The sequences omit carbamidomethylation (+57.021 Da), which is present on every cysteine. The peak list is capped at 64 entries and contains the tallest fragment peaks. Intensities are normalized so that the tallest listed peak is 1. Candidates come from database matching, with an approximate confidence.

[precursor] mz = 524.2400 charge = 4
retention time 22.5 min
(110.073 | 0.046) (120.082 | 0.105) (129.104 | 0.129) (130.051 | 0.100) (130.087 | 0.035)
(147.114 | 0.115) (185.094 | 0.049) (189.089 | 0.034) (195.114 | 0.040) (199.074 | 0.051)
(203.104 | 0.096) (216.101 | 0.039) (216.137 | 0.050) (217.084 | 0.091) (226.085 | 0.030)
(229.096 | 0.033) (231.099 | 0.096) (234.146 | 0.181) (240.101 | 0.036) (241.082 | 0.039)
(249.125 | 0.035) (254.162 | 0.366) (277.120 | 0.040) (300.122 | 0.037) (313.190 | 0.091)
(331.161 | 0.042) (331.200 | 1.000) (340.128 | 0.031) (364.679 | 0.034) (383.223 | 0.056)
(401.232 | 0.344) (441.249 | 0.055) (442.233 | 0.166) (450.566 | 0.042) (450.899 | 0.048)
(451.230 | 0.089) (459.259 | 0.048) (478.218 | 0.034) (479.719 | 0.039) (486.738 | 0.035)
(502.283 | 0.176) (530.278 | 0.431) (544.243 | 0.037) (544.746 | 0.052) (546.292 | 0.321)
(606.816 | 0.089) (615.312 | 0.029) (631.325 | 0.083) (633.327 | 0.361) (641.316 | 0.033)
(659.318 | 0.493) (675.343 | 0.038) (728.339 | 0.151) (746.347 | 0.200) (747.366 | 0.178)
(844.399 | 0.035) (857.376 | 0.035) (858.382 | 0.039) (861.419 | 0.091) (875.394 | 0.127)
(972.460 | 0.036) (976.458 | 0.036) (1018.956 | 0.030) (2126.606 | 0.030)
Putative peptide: RPFEESETEQNNSSQPSK (confidence 0.90)
Mods: none
Error: +0.5 ppm
Share of listed intensity explained: 84%
Bond coverage: 14 of 17
From protein: Leucine-rich repeat-containing protein 42 (LRRC42, Q9Y546)
Neutral mass: 2092.931 Da
Order not fixed by the main ion series: R1-P2, T8-Q10
Peak identities: 331.200 -> y3; 659.318 -> b5; 530.278 -> b4; 254.162 -> b2; 633.327 -> y6; 401.232 -> b3; 546.292 -> y5; 746.347 -> b6; 234.146 -> y2; 747.366 -> y7; 502.283 -> a4; 442.233 -> y4-17; 728.339 -> b6-18; 129.104 -> y1-18; 875.394 -> b7; 147.114 -> y1; 120.082 -> immonium F; 231.099 -> internal ET; 203.104 -> internal ET-28; 217.084 -> internal ES; 861.419 -> y8; 313.190 -> y3-18; 631.325 -> a5; 383.223 -> b3-18; 441.249 -> y4-18; 199.074 -> internal ES-18; 216.137 -> y2-18; 185.094 -> internal PS; 459.259 -> y4; 277.120 -> internal FE; 216.101 -> internal SQ; 479.719 -> b8-18^2+; 544.243 -> b9-18^2+; 130.087 -> y1-17; 249.125 -> internal FE-28; 189.089 -> internal ES-28; 229.096 -> internal NN; 615.312 -> y6-18

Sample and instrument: The specimen is from Homo sapiens. Proteins were proteolysed with trypsin. Peptide fragmentation: HCD.